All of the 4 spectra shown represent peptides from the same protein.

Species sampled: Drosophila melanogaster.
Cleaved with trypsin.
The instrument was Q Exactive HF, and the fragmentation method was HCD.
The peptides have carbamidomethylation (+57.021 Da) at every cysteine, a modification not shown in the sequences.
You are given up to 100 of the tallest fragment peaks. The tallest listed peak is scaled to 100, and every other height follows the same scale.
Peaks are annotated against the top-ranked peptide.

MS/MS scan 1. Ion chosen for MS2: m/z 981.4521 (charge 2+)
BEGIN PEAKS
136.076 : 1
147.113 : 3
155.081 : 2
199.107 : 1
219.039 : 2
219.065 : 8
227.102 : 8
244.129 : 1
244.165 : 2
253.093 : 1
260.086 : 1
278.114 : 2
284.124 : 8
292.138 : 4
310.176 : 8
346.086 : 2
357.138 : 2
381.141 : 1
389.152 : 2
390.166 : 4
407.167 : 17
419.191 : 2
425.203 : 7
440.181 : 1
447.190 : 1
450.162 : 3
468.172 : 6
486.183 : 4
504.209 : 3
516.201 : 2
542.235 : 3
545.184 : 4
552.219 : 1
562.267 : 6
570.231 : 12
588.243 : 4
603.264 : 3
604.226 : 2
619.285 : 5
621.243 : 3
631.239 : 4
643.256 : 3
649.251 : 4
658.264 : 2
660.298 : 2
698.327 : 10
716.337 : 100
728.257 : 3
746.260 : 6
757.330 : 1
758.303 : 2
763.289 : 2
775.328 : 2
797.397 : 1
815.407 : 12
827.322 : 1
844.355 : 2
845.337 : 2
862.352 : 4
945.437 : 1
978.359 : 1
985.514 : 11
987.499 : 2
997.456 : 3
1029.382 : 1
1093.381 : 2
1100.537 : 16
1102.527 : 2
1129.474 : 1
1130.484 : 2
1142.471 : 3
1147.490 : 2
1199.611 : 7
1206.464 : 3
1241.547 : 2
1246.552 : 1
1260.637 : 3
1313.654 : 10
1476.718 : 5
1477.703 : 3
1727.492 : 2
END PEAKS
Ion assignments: y1 (147.113), y2 (310.176), y3 (425.203), y4 (562.267), y5 (619.285), y6 (716.337), y7 (815.407), y9 (985.514), y10 (1100.537), y11 (1199.611), y12 (1313.654), y13 (1476.718), b3 (260.086), b4 (357.138), b5 (486.183), b6 (649.251), b7 (763.289), b8 (862.352), b11 (1147.490), b12 (1246.552), y6-H2O (698.327), y7-H2O (797.397), b5-H2O (468.172), b6-H2O (631.239), b7-NH3 (746.260), b8-H2O (844.355), b8-NH3 (845.337), b11-H2O (1129.474), b11-NH3 (1130.484), internal GP (155.081), internal PE-CO (199.107), internal PE (227.102), internal HD (253.093), internal YN (278.114), internal GPE (284.124), internal PEY (390.166), internal PGHD (407.167), internal GPEY (447.190), internal PEYN (504.209), internal PGHDY (570.231), imm(Y) (136.076)
Matches: {"SDGPEYNVDGLVPGHDYK": 0.99}

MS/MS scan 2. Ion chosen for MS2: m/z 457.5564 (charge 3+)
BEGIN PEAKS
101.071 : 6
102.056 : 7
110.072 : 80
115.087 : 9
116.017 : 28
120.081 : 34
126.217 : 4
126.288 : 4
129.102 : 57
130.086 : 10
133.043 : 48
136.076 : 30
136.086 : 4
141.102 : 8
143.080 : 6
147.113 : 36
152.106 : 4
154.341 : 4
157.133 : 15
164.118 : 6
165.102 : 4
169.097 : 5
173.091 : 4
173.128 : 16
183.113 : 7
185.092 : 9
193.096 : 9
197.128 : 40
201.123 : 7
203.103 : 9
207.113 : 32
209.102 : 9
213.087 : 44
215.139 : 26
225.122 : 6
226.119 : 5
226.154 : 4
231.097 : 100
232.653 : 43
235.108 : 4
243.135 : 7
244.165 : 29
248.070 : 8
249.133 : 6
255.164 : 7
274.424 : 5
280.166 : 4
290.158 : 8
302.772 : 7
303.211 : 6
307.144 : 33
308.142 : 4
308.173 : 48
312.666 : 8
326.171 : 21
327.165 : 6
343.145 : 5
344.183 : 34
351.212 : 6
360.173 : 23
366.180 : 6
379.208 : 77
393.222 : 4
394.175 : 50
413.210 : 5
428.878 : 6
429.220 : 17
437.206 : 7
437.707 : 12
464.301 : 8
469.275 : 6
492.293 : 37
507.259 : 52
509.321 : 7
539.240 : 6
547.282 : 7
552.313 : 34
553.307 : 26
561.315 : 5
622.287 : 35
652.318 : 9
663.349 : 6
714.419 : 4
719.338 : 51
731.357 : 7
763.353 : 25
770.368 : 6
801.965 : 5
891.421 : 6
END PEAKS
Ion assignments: y1 (147.113), y2 (307.144), y3 (394.175), y4 (507.259), y5 (622.287), y6 (719.338), y6++ (360.173), b3 (308.173), b4 (379.208), b5 (492.293), b6 (652.318), y1-H2O (129.102), y1-NH3 (130.086), b3-H2O (290.158), a4 (351.212), a5 (464.301), internal PDL (326.171), imm(H) (110.072), imm(C(cam)) (133.043)
Matches: {"AVHALCPDLSCK": 0.99}

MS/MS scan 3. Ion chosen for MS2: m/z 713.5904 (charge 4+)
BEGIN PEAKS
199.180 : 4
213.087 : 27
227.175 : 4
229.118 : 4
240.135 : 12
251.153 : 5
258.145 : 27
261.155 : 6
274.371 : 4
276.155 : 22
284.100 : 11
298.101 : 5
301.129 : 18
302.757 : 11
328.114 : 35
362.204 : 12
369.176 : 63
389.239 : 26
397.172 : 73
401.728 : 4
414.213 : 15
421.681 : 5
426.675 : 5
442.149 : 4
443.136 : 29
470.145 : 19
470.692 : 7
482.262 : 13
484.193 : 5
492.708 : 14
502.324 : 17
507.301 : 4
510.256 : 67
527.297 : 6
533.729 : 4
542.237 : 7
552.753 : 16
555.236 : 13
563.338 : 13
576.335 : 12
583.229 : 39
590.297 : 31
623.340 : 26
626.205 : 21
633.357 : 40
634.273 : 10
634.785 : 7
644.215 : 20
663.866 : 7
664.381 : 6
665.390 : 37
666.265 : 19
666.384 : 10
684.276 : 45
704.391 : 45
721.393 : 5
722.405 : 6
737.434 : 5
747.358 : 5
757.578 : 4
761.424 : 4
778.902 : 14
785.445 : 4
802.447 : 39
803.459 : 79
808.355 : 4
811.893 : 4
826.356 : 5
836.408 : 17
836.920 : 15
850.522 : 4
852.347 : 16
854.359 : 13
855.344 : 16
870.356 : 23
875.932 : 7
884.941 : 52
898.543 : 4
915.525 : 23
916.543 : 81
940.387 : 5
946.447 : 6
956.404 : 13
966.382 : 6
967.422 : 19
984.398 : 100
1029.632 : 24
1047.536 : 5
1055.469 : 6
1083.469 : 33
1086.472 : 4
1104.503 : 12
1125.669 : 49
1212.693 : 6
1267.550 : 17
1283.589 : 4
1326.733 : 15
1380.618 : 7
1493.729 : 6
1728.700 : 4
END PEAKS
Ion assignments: y2 (276.155), y3 (389.239), y4 (502.324), y5 (665.390), y6 (802.447), y6++ (401.728), y7 (915.525), y9 (1125.669), y9++ (563.338), y10 (1212.693), y12 (1326.733), y13++ (721.393), y14++ (778.902), y15++ (836.408), y16++ (884.941), y16+++ (590.297), b4 (470.145), b5 (583.229), b6 (684.276), b7 (870.356), b8 (984.398), b8++ (492.708), b9 (1083.469), b9++ (542.237), y2-H2O (258.145), y16-H2O++ (875.932), b6-H2O (666.265), b7-H2O (852.347), b7-H2O++ (426.675), b8-H2O (966.382), b8-NH3++ (484.193), b9-NH3++ (533.729), a4 (442.149), a5 (555.236), a8 (956.404), a9 (1055.469), internal IL-CO (199.180), internal PD (213.087), internal IL (227.175), internal HL (251.153), internal WN (301.129), internal PDD (328.114), internal LHY (414.213), internal ILHY (527.297), internal PILHYI (737.434)
Matches: {"DGCHLTWNVPDDDGGSPILHYIIEK": 0.99}

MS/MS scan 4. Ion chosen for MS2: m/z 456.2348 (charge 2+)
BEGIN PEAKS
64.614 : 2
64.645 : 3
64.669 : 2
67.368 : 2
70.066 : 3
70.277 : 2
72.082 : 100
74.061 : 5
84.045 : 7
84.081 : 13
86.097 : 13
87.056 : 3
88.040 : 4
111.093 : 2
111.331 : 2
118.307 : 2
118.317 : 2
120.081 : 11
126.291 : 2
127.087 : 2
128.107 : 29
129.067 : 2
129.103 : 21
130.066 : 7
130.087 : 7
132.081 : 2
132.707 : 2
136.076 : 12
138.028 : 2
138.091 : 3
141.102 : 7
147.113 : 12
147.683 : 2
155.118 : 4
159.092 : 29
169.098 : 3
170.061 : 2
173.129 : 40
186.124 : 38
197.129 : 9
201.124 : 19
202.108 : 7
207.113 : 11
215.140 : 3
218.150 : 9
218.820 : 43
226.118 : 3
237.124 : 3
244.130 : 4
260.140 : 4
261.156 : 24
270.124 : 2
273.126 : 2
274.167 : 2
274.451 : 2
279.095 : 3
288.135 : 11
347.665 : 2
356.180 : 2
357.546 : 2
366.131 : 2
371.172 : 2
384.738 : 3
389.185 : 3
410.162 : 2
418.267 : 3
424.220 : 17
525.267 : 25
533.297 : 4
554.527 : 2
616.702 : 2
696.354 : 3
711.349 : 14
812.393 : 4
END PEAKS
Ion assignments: y1 (147.113), y2 (261.156), y3 (424.220), y4 (525.267), y5 (711.349), y5++ (356.180), y6 (812.393), b2 (201.124), y1-H2O (129.103), y1-NH3 (130.087), y2-NH3 (244.130), y5-NH3++ (347.665), a2 (173.129), internal TW-CO (260.140), internal TW-H2O (270.124), internal TW (288.135), internal TWT-H2O (371.172), internal TWT (389.185), imm(V) (72.082), imm(T) (74.061), imm(K-NH3) (84.081), imm(N) (87.056), imm(Y) (136.076), imm(W) (159.092)
Matches: {"VTWTYNK": 0.99}

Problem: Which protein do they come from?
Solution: Bent, isoform F (bt, D1YSG0).